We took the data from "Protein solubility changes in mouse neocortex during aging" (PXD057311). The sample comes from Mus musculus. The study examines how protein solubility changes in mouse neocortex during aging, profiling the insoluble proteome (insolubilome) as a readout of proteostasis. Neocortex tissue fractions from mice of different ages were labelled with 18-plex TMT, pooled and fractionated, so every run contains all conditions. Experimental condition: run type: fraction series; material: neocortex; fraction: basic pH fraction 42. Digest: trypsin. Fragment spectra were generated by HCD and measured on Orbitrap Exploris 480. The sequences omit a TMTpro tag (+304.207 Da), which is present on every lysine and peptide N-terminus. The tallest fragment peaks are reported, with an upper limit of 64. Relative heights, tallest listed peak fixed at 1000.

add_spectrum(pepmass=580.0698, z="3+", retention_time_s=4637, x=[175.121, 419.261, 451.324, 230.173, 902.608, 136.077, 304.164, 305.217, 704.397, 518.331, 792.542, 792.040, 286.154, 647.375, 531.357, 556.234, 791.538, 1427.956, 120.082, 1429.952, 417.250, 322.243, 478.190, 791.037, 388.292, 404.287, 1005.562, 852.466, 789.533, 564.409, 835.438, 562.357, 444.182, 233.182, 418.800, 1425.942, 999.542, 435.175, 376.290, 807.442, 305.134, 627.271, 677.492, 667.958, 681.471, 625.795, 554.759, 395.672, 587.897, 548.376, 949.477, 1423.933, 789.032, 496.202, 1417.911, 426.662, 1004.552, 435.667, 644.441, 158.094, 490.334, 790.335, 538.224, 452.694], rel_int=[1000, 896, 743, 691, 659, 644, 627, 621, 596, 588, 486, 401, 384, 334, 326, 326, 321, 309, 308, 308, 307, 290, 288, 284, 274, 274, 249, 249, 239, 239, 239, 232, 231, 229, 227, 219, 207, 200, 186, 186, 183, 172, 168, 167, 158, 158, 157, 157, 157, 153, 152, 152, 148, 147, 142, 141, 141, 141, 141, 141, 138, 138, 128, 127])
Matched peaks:
305.22,whole tag
376.29,a1
404.29,b1
418.80,b2++
451.32,y1
531.36,b4++
564.41,y2
587.90,b5++
644.44,b6++
667.96,y6++
677.49,y3
902.61,y5
Peptide candidates:
1. VKPQLLK (prob. 0.98)
Modified residues: only the fixed ones
Elemental formula: C63[13C]21H147N13[15N]6O18
Intensity explained: 21%
Source protein: Ryanodine receptor 2 (Ryr2, E9Q401)
Protein positions: 3309-3315
Protein's organism: Mus musculus
Measured neutral mass: 1737.188 Da